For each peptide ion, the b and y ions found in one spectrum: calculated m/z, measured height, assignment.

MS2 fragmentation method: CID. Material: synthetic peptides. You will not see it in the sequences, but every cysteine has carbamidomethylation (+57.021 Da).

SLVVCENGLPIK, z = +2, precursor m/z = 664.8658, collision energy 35
201.123/6.02 b2
260.197/1.93 y2
300.192/22.36 b3
321.203/0.04 y6^2+
357.250/100.00 y3
399.260/9.99 b4
465.739/2.31 y8^2+
470.334/9.92 y4
515.273/8.88 y9^2+
527.355/9.52 y5
559.291/6.67 b5
564.808/39.92 y10^2+
621.350/1.68 y11^2+
641.398/9.20 y6
688.333/3.10 b6
770.441/16.26 y7
802.376/5.26 b7
859.398/6.57 b8
930.471/56.84 y8
972.482/82.23 b9
1029.540/56.64 y9
1069.535/0.99 b10
1128.608/12.43 y10
1182.619/32.42 b11
1241.692/0.07 y11

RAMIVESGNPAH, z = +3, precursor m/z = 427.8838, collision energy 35
156.077/8.20 y1
162.587/0.39 y3^2+
180.097/0.46 b3^2+
219.608/2.37 y4^2+
227.114/1.93 y2
228.146/0.76 b2
236.639/0.93 b4^2+
248.119/2.20 y5^2+
286.173/56.20 b5^2+
291.635/41.80 y6^2+
324.167/32.01 y3
350.694/64.01 b6^2+
356.156/42.09 y7^2+
359.186/7.59 b3
394.210/72.12 b7^2+
405.691/10.85 y8^2+
438.210/25.78 y4
462.233/2.61 y9^2+
472.270/100.00 b4
479.742/19.69 b9^2+
495.231/56.25 y5
528.269/1.08 b10^2+
563.787/1.33 b11^2+
571.338/71.68 b5
582.263/59.23 y6
700.381/28.56 b6
711.306/25.76 y7
787.413/1.02 b7
810.374/0.51 y8
844.435/1.22 b8
958.477/0.17 b9

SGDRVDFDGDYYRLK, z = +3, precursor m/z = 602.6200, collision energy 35
208.598/0.14 b4^2+
208.653/0.14 y3^2+
258.132/0.11 b5^2+
260.088/2.97 b3
260.197/2.97 y2
290.184/2.48 y4^2+
315.646/1.44 b6^2+
371.716/47.46 y5^2+
389.180/1.92 b7^2+
416.189/17.52 b4
416.298/17.52 y3
429.229/8.70 y6^2+
446.693/7.81 b8^2+
457.740/100.00 y7^2+
475.204/2.83 b9^2+
515.254/15.08 y8^2+
515.257/15.08 b5
532.718/6.90 b10^2+
579.361/51.71 y4
588.788/19.45 y9^2+
614.249/6.31 b11^2+
630.284/50.93 b6
646.301/3.21 y10^2+
695.781/3.27 b12^2+
695.836/3.27 y11^2+
742.425/32.32 y5
773.831/16.41 b13^2+
773.886/16.41 y12^2+
777.353/13.98 b7
830.374/30.03 b14^2+
831.400/8.81 y13^2+
857.452/10.27 y6
859.910/2.13 y14^2+
892.380/57.62 b8
914.473/16.28 y7
949.401/7.20 b9
1029.500/5.29 y8
1064.428/32.35 b10
1176.568/0.53 y9
1227.491/2.31 b11
1291.595/0.09 y10
1390.555/0.19 b12
1390.664/0.19 y11

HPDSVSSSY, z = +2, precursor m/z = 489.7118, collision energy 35
182.081/54.59 y1
219.093/0.22 b4^2+
235.119/2.29 b2
268.627/0.58 b5^2+
269.113/26.32 y2
312.143/1.21 b6^2+
350.146/1.36 b3
356.145/13.56 y3
399.175/24.83 b8^2+
437.178/3.82 b4
443.177/20.58 y4
536.246/27.78 b5
542.246/1.52 y5
623.278/18.25 b6
629.278/0.43 y6
710.310/32.28 b7
744.305/1.36 y7
797.342/100.00 b8
841.357/0.53 y8

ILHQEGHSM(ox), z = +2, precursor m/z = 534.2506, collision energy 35
166.053/9.34 y1
224.086/0.39 y4^2+
227.175/2.13 b2
253.085/9.91 y2
311.171/0.56 b5^2+
364.234/13.82 b3
390.144/1.80 y3
408.212/2.79 b7^2+
421.167/100.00 y7^2+
447.166/8.64 y4
451.728/14.70 b8^2+
477.709/21.52 y8^2+
492.293/11.43 b4
576.208/6.56 y5
621.336/7.42 b5
678.357/2.16 b6
704.267/11.00 y6
815.416/9.20 b7
841.326/9.99 y7
902.448/10.72 b8
954.410/0.36 y8

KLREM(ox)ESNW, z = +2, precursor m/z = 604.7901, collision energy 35
205.097/5.11 y1
242.186/0.81 b2
319.140/7.26 y2
398.287/7.28 b3
402.208/3.70 b6^2+
406.172/4.61 y3
445.724/6.30 b7^2+
502.745/100.00 b8^2+
527.330/12.23 b4
535.215/1.44 y4
674.365/6.52 b5
682.250/3.51 y5
803.408/12.16 b6
811.293/1.43 y6
890.440/7.83 b7
967.394/6.99 y7
1004.483/8.51 b8
1080.478/11.83 y8

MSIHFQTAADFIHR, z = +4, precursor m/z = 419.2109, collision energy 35
156.593/0.79 y2^2+
175.119/1.64 y1
213.135/0.58 y3^2+
219.080/2.34 b2
229.791/0.08 y5^3+
235.115/0.39 b4^2+
277.149/0.29 y7^3+
286.669/6.48 y4^2+
308.649/0.17 b5^2+
312.178/4.40 y2
353.517/0.16 y9^3+
372.679/1.21 b6^2+
379.701/3.06 y6^2+
402.540/8.34 y10^3+
425.262/1.59 y3
448.227/6.98 y11^3+
458.721/0.53 b8^2+
465.743/5.12 y8^2+
469.223/1.74 b4
485.921/16.82 y12^3+
494.239/0.44 b9^2+
500.575/0.57 b13^3+
514.932/100.00 y13^3+
551.753/4.21 b10^2+
572.330/1.21 y4
603.307/1.94 y10^2+
616.291/1.10 b5
625.287/1.03 b11^2+
671.836/1.49 y11^2+
687.357/0.78 y5
728.378/0.07 y12^2+
744.350/0.26 b6
750.359/0.17 b13^2+
758.394/1.10 y6
829.432/0.11 y7
845.397/0.13 b7
916.435/0.09 b8
1102.499/0.17 b10

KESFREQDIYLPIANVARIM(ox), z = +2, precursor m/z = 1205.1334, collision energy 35
345.177/0.21 b3
435.238/0.88 y3
492.245/0.51 b4
506.276/1.35 y4
557.326/0.64 y10^2+
605.344/1.26 y5
648.346/4.85 b5
695.400/0.35 y12^2+
705.357/1.47 b11^2+
719.387/1.59 y6
777.389/5.22 b6
790.424/1.61 y7
810.425/3.03 b13^2+
881.464/1.40 y15^2+
902.965/1.02 b15^2+
903.508/1.41 y8
905.448/4.24 b7
952.499/15.67 b16^2+
959.514/1.07 y16^2+
988.018/2.90 b17^2+
1000.561/8.18 y9
1020.474/100.00 b8
1033.049/2.59 y17^2+
1066.068/20.89 b18^2+
1076.565/35.40 y18^2+
1113.645/7.97 y10
1122.610/29.83 b19^2+
1133.559/6.10 b9
1276.708/3.04 y11
1296.622/3.59 b10
1389.792/46.51 y12
1409.706/9.45 b11
1504.819/1.70 y13
1506.759/0.42 b12
1619.843/1.24 b13
1632.878/2.94 y14
1690.880/2.17 b14
1761.920/1.88 y15
1804.923/0.87 b15
1903.991/0.76 b16
1918.021/0.10 y16
1975.028/0.76 b17

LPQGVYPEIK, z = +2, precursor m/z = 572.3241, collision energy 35
211.144/2.56 b2
260.197/23.49 y2
325.181/0.95 y5^2+
339.203/2.68 b3
389.239/0.45 y3
396.224/2.26 b4
403.226/3.55 y7^2+
467.256/7.50 y8^2+
486.292/19.12 y4
495.293/7.97 b5
515.782/100.00 y9^2+
649.356/17.24 y5
658.356/9.20 b6
748.424/4.10 y6
755.409/0.64 b7
805.445/29.59 y7
884.451/41.19 b8
933.504/16.59 y8
997.535/6.89 b9
1030.557/2.42 y9

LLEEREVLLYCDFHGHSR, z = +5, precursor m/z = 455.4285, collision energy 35
152.749/0.42 y4^3+
175.119/3.52 y1
198.435/1.30 y5^3+
200.109/3.31 y3^2+
227.175/12.18 b2
247.458/2.28 y6^3+
262.151/1.75 y2
297.149/2.87 y5^2+
321.184/3.42 b5^2+
339.144/10.80 y8^3+
356.218/9.54 b3
370.683/14.69 y6^2+
385.706/6.21 b6^2+
393.498/27.69 y9^3+
399.210/11.68 y3
428.196/37.04 y7^2+
431.193/22.30 y10^3+
435.240/33.50 b7^2+
456.231/0.25 y4
485.261/4.24 b4
491.782/25.76 b8^2+
508.212/75.98 y8^2+
544.924/10.24 y13^3+
548.324/25.27 b9^2+
589.743/100.00 y9^2+
593.290/4.37 y5
596.958/7.78 y14^3+
606.635/3.52 b14^3+
629.856/8.15 b10^2+
639.972/5.62 y15^3+
641.362/2.80 b5
646.285/20.37 y10^2+
671.328/1.33 b16^3+
700.339/3.79 b17^3+
702.828/2.95 y11^2+
720.681/36.79 y17^3+
740.359/2.38 y6
752.362/1.13 y12^2+
767.385/2.17 b12^2+
770.404/0.95 b6
816.883/0.10 y13^2+
855.386/0.32 y7
869.473/5.57 b7
982.557/8.00 b8
1095.641/1.68 b9

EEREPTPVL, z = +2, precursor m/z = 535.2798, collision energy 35
231.170/19.32 y2
259.092/0.84 b2
321.148/0.66 b5^2+
328.223/32.69 y3
415.194/0.79 b3
526.324/100.00 y5
544.236/1.77 b4
641.289/1.11 b5
655.366/0.26 y6
742.337/17.40 b6
811.467/3.47 y7
839.389/19.78 b7
938.458/4.34 b8
940.510/0.27 y8